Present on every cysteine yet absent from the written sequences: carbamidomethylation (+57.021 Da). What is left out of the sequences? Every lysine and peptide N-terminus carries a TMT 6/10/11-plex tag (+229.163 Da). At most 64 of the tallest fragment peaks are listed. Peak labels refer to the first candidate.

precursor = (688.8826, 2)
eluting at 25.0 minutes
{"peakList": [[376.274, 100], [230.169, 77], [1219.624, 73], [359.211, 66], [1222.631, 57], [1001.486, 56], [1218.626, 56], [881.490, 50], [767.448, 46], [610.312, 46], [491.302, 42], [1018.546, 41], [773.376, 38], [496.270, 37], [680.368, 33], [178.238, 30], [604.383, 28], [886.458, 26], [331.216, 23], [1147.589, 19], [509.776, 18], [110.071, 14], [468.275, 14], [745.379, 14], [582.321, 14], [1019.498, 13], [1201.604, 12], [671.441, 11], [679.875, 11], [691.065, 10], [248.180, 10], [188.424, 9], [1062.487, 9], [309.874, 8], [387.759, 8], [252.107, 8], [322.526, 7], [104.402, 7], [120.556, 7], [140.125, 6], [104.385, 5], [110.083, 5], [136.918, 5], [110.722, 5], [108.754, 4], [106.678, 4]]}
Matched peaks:
376.27 → y1+ +K
491.30 → y2+ +D
604.38 → y3+ +I
767.45 → y4+ +Y
881.49 → y5+ +N
1018.55 → y6+ +H
509.78 → y6++
359.21 → b1+ +E
496.27 → b2+ +H
610.31 → b3+ +N
773.38 → b4+ +Y
886.46 → b5+ +I
1001.49 → b6+ +D
331.22 → a1+
468.28 → a2+
582.32 → a3+
745.38 → a4+
679.88 → parent-H2O++
680.37 → parent-NH3++
252.11 → int(HN)
110.07 → imm H
230.17 → tag ion
Rank 1: EHNYIDK
Confidence: 99%
Other contenders: none found
Mods: only the fixed ones | Theoretical neutral mass: 1375.7502 Da | Precursor error: +0.4 ppm | Matched intensity: 68% | Bond coverage: 6 of 6 | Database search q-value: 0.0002 | Protein: Enoyl reductase (ER) domain-containing protein (CRYZ, A0ABI7XTE9) | Residues: 223-229 | Protein's organism: Felis catus | Neutral mass: 1375.751 Da | Order taken from the database: none

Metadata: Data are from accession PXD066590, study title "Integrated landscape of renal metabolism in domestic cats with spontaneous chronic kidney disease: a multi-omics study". Sample organism: Felis catus. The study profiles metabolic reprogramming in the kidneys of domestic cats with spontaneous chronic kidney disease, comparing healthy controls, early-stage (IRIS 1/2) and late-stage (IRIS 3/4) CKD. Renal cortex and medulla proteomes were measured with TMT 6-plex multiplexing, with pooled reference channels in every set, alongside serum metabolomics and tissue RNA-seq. Recorded for this sample: material: kidney cortex. Enzyme used for proteolysis: trypsin. The mass spectrometer was Orbitrap Fusion Lumos.